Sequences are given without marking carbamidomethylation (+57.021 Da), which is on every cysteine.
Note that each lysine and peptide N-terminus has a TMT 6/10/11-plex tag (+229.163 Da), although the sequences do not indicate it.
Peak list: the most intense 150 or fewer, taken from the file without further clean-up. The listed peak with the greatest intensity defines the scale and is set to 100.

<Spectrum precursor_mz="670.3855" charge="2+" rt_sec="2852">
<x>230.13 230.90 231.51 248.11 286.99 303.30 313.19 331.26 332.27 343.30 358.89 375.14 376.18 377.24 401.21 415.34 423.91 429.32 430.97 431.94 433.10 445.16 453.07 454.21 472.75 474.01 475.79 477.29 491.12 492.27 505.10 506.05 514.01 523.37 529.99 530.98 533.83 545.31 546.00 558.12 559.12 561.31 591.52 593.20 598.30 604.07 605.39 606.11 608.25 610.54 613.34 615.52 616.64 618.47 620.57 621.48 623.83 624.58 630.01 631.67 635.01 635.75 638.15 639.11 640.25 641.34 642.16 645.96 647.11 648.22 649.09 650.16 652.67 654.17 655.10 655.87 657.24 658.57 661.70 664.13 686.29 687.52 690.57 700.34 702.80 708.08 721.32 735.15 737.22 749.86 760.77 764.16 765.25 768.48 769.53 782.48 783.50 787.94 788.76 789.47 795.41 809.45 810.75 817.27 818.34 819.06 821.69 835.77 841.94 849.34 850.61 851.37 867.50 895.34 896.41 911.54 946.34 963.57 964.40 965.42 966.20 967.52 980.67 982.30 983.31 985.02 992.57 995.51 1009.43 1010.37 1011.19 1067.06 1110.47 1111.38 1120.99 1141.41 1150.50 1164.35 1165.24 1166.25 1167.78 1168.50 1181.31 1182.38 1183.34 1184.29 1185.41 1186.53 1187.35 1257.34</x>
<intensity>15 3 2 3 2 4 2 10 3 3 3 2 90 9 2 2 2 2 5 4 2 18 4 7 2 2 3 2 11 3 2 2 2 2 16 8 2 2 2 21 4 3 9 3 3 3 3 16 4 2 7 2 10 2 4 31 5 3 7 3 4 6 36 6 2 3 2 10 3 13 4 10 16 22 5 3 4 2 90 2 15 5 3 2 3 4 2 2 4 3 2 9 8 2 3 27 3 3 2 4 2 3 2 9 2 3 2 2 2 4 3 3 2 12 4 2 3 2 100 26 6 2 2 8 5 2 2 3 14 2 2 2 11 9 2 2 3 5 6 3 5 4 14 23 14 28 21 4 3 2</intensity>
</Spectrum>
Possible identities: {"TNIQYDK": "firm, 99%"}
Calculated mass: 1338.7549 Da; Error: +1.1 ppm
Interpreted peaks:
m/z 331.26: b1
m/z 376.18: y1
m/z 377.24: y1 iso1
m/z 445.16: b2
m/z 491.12: y2
m/z 492.27: y2 iso1
m/z 558.12: b3
m/z 559.12: b3 iso1
m/z 654.17: y3
m/z 655.10: y3 iso1
m/z 661.70: precursor-H2O 2+
m/z 686.29: b4
m/z 849.34: b5
m/z 895.34: y5
m/z 896.41: y5 iso1
m/z 946.34: b6-H2O
m/z 964.40: b6
m/z 965.42: b6 iso1
m/z 1009.43: y6
m/z 1010.37: y6 iso1

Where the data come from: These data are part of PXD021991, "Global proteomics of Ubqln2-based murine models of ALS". The study's record names Homo sapiens and Mus musculus. Recorded for this sample: material: hippocampus; tmt channels: Ubqln2 knockout and wild type littermates mixed; method: TMT10-plex SPS-MS3, Orbitrap Fusion; fraction: 6. The digestion used trypsin. Method used for fragmentation: CID. Fragment m/z values are accurate only to about 0.5.